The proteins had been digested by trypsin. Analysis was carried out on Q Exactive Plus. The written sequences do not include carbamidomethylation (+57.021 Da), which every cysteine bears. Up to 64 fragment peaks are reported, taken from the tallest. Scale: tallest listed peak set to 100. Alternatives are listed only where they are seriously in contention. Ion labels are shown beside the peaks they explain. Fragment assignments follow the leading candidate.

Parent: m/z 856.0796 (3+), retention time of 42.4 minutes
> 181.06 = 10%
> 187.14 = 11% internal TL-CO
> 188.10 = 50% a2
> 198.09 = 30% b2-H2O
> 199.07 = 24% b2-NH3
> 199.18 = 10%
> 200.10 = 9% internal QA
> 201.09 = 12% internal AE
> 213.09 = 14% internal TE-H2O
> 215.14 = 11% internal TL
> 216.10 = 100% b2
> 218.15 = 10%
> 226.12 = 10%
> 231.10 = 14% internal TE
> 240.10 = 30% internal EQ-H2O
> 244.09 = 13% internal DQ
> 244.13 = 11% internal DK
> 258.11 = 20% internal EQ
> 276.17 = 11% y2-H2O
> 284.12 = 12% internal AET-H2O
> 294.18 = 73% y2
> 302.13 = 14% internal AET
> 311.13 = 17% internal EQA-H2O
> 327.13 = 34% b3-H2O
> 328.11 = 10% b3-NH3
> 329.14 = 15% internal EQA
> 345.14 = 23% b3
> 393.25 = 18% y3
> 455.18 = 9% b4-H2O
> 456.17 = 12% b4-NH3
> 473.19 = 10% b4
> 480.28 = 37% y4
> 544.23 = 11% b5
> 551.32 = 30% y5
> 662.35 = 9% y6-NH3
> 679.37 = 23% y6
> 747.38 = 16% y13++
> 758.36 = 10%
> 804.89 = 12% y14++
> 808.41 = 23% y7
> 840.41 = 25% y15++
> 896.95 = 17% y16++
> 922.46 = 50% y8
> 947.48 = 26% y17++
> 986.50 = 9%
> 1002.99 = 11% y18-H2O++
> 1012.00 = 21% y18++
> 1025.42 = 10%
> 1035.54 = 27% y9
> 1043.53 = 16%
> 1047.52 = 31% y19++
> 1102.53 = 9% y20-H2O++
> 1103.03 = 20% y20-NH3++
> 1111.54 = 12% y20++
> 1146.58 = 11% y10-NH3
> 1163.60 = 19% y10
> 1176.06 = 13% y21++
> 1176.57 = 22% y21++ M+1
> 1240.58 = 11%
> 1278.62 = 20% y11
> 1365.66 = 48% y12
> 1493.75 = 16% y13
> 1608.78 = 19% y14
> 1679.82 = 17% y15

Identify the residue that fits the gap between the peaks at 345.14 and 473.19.
Delta = 128.05; match: glutamine (Q) (residue mass 128.06).

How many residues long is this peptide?
Residue count: 23.

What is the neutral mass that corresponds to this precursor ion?
By the relation M = (m/z − 1.00728) × 3, M is 2565.217 Da.

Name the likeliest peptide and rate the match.
1) NTEQAETLADKSDQLNEQASVFK	99%

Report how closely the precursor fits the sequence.
The theoretical m/z is 856.0804, which gives an error of -1.0 ppm.

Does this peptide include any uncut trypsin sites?
1, namely after K11.

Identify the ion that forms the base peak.
For m/z 216.10, the assignment is b2: the first 2 residues (NT), charge 1+.